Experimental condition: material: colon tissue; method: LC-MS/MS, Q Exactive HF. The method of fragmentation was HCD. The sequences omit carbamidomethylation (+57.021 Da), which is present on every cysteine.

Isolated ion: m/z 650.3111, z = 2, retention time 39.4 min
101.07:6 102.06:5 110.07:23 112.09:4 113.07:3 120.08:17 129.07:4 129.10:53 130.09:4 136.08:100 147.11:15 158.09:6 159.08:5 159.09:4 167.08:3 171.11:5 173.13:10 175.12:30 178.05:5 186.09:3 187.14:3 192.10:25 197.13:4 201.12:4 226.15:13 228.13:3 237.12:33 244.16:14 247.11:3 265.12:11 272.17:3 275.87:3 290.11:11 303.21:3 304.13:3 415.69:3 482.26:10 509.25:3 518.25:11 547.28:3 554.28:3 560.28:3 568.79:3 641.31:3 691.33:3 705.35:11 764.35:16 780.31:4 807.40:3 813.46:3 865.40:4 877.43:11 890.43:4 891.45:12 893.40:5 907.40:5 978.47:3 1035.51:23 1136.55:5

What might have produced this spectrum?
YTGTLDCWRK
Confidence: 99%

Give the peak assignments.
136.08 (imm(Y)); 129.10 (y1-H2O); 237.12 (a2); 1035.51 (y8); 764.35 (y5); 147.11 (y1); 265.12 (b2); 518.25 (y8^2); 877.43 (y6); 1136.55 (y9); 159.08 (int(TG)); 130.09 (y1-NH3); 112.09 (imm(R-NH3)); 159.09 (imm(W)); 978.47 (y7); 247.11 (b2-H2O); 568.79 (y9^2); 303.21 (y2); 304.13 (b3-H2O); 509.25 (y8-H2O^2); 641.31 (precursor-H2O^2)